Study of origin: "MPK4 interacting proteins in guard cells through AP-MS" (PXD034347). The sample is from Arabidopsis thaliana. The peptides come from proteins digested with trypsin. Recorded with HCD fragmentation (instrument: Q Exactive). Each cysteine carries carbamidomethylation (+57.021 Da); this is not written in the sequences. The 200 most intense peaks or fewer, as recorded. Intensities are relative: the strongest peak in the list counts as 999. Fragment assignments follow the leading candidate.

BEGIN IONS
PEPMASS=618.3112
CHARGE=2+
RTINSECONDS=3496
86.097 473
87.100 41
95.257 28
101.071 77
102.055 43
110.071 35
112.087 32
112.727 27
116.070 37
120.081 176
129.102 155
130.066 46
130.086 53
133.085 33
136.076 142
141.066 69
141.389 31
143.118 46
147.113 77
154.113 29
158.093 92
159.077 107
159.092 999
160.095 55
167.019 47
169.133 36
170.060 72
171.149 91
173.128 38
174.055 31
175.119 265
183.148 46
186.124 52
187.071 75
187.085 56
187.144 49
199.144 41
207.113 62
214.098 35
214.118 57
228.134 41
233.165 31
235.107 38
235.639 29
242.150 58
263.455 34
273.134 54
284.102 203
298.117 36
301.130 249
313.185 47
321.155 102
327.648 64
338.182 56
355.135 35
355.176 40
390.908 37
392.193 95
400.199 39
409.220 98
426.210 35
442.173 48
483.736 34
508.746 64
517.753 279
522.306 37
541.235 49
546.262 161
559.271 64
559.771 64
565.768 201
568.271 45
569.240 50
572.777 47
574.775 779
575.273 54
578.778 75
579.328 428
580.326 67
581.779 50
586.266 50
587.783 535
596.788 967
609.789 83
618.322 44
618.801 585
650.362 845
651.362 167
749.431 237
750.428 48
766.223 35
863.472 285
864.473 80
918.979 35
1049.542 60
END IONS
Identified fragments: 159.092 (imm W) | 650.362 (y6) | 86.097 (imm L/I) | 579.328 (y5) | 863.472 (y8) | 175.119 (y1) | 301.130 (internal-WN) | 749.431 (y7) | 651.362 (y6 isotope) | 136.076 (imm Y) | 159.077 (a2) | 321.155 (y2-NH3) | 409.220 (y3) | 392.193 (y3-NH3) | 158.093 (y1-NH3) | 609.789 (p-NH3++) | 864.473 (y8 isotope) | 187.071 (b2) | 580.326 (y5 isotope) | 207.113 (internal-AY-CO) | 1049.542 (y9) | 242.150 (internal-AGI) | 214.118 (internal-NV) | 338.182 (y2) | 160.095 (imm W isotope) | 273.134 (internal-WN-CO) | 186.124 (internal-NV-CO) | 569.240 (b5-NH3) | 586.266 (b5) | 750.428 (y7 isotope) | 313.185 (internal-AGIA) | 102.055 (imm E) | 87.100 (imm L/I isotope) | 228.134 (internal-VAG) | 400.199 (internal-WNV) | 235.107 (internal-AY) | 522.306 (y4) | 355.135 (b3-H2O) | 112.087 (imm R-NH3)
Peptide call: GEWNVAGIAYR
Est. probability: 0.99
PTMs: none
Elemental formula: C56H82N16O16
Error: -1.3 ppm
Share of listed intensity explained: 49%
Bond coverage: 9 of 10
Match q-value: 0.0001
Order taken from the database: G1-E2